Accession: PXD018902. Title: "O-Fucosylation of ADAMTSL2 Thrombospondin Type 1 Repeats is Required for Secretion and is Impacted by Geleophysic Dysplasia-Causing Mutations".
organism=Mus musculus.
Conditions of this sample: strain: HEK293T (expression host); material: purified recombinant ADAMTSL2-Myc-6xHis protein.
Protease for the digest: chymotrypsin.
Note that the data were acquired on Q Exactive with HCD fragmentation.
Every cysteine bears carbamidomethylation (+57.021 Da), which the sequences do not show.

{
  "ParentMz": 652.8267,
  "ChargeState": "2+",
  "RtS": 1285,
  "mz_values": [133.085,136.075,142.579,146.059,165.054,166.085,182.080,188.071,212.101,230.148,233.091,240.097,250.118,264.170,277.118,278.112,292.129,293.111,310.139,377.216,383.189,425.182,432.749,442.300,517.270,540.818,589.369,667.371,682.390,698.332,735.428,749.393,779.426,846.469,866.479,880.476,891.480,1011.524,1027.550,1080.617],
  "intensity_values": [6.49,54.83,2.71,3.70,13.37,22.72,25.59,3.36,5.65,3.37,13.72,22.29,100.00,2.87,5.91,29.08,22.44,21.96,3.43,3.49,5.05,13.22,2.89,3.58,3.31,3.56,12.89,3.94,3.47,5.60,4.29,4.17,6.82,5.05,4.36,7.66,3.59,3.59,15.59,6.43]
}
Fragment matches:
mz,ion
182.080,y1 +Y
310.139,y2 +Q
779.426,y6
880.476,y7 +T
1027.550,y8 +F
278.112,b2 +NY
425.182,b3 +F
866.479,b7
292.129,y2-H2O
293.111,y2-NH3
749.393,b6-H2O
250.118,a2
230.148,int(TK)
377.216,int(FTK)
442.300,int(TKLV)
136.075,Y immonium
Likeliest peptide: NYFTKLVEQY - 99%
Mods: none | Monoisotopic mass: 1303.6449 Da | Share of listed intensity explained: 66% | Bonds covered: 6 of 9 | Stretches of unproven order: N1-Y2, K5-V7